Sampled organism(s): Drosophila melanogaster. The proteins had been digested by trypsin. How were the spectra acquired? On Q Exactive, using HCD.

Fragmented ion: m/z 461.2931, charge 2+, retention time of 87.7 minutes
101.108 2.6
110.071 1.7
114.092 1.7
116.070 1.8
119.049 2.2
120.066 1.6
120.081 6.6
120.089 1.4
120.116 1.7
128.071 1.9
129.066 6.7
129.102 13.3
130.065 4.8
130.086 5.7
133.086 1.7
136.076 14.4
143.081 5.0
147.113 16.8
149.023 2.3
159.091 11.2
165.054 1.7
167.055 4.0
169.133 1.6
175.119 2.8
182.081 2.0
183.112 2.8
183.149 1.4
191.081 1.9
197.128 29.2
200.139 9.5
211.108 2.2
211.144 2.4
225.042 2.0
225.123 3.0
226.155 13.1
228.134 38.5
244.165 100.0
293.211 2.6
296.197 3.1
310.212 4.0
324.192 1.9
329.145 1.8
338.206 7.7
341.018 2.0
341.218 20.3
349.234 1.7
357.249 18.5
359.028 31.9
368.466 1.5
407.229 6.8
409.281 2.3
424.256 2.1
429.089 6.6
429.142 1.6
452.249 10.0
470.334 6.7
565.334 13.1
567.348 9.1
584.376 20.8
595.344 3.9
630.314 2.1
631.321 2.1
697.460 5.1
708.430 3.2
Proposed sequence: [-17.0265]-QIINLLPK
Estimated probability: 99%
Modified residues: cyclisation to pyroglutamate on the N-terminus
Monoisotopic mass: 920.5695 Da
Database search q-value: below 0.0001
Precursor neutral mass: 920.572 Da
Order not fixed by the main ion series: Q1-I2
Peak annotations:
101.108 2.6 K immonium
110.071 1.7 n/a
114.092 1.7 n/a
116.070 1.8 n/a
119.049 2.2 n/a
120.066 1.6 n/a
120.081 6.6 n/a
120.089 1.4 n/a
120.116 1.7 n/a
128.071 1.9 n/a
129.066 6.7 n/a
129.102 13.3 y(1)-H2O
130.065 4.8 n/a
130.086 5.7 y(1)-NH3
133.086 1.7 n/a
136.076 14.4 n/a
143.081 5.0 n/a
147.113 16.8 y(1)
149.023 2.3 n/a
159.091 11.2 n/a
165.054 1.7 n/a
167.055 4.0 n/a
169.133 1.6 n/a
175.119 2.8 n/a
182.081 2.0 n/a
183.112 2.8 n/a
183.149 1.4 int LP-CO
191.081 1.9 n/a
197.128 29.2 a(2)
200.139 9.5 int IN-CO
211.108 2.2 n/a
211.144 2.4 int LP
225.042 2.0 n/a
225.123 3.0 b(2)
226.155 13.1 y(2)-H2O
228.134 38.5 int IN
244.165 100.0 y(2)
293.211 2.6 n/a
296.197 3.1 n/a
310.212 4.0 a(3)
324.192 1.9 n/a
329.145 1.8 n/a
338.206 7.7 b(3)
341.018 2.0 n/a
341.218 20.3 int IIN
349.234 1.7 y(6)^2
357.249 18.5 y(3)
359.028 31.9 n/a
368.466 1.5 n/a
407.229 6.8 n/a
409.281 2.3 n/a
424.256 2.1 a(4)
429.089 6.6 n/a
429.142 1.6 n/a
452.249 10.0 b(4)
470.334 6.7 y(4)
565.334 13.1 b(5)
567.348 9.1 y(5)-NH3
584.376 20.8 y(5)
595.344 3.9 n/a
630.314 2.1 n/a
631.321 2.1 n/a
697.460 5.1 y(6)
708.430 3.2 n/a